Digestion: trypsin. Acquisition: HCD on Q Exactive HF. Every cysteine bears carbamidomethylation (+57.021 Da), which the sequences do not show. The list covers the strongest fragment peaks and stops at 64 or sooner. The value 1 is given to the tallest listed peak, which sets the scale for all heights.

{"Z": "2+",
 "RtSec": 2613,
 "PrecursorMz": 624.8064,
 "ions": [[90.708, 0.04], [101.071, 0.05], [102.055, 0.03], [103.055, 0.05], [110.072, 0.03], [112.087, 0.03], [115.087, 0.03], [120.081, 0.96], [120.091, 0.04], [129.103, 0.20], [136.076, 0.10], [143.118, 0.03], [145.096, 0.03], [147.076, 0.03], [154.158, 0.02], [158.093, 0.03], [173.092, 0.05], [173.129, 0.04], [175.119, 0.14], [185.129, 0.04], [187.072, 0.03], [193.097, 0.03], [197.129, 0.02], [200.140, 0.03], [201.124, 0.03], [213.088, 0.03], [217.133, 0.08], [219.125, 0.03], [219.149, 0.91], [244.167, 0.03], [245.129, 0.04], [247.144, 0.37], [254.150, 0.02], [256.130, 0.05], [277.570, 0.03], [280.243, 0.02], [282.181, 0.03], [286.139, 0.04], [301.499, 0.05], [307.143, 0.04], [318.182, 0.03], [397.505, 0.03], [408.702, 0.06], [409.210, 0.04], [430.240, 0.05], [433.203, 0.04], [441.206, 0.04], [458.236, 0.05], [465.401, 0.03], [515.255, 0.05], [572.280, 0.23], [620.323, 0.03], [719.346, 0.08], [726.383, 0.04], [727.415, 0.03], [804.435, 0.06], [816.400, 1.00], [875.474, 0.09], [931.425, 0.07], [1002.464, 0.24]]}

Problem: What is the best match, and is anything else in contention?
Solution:
1) FVADPFGGPGER 99%

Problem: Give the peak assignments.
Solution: 102.055 = E immonium | 112.087 = R-NH3 immonium | 120.081 = F immonium | 158.093 = y1-NH3 | 175.119 = y1 | 187.072 = int. AD | 213.088 = int. DP | 217.133 = int. PF-CO | 219.149 = a2 | 245.129 = int. PF | 247.144 = b2 | 286.139 = int. VAD | 318.182 = b3 | 408.702 = y8(2+) | 441.206 = y4-NH3 | 458.236 = y4 | 515.255 = y5 | 572.280 = y6 | 719.346 = y7 | 816.400 = y8 | 931.425 = y9 | 1002.464 = y10

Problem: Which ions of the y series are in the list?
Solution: y1, y4, y5, y6, y7, y8, y9 and y10.